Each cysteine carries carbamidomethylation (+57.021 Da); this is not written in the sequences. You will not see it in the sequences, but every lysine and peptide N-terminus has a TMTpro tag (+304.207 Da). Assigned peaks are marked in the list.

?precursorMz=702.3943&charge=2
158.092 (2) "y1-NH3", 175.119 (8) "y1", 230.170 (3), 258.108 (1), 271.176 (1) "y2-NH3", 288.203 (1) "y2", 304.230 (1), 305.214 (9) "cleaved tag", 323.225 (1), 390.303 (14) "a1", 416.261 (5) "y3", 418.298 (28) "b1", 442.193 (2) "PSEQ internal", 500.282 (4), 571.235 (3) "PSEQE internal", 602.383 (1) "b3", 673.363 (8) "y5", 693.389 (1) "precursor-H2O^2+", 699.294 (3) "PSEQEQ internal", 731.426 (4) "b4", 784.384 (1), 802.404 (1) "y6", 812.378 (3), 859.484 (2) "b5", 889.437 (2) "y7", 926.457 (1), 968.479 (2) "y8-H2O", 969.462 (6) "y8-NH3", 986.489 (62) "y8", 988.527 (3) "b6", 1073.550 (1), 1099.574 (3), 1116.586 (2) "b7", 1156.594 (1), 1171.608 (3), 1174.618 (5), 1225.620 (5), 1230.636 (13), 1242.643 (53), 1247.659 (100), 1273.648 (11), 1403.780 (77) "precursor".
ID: IPSEQEQLR
Reliability: 0.99
Competing matches: n/a
Formula: C54[13C]7H103N15[15N]2O20
Calculated monoisotopic mass: 1402.7741 Da
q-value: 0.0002
Protein match: Regulator of nonsense transcripts 1 (Upf1, A0A0U1RS25)
Species: Rattus norvegicus
Measured neutral mass: 1402.774 Da

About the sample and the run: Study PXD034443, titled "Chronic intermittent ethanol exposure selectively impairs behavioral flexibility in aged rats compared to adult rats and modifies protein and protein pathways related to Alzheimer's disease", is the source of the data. The sample was sourced from Rattus norvegicus. Recorded for this sample: material: hippocampus; time: young adult (8 weeks old at start); tmt mix: ethanol gavage and water gavage rats; fraction: 16. Digest: trypsin. The instrument used was Q Exactive HF.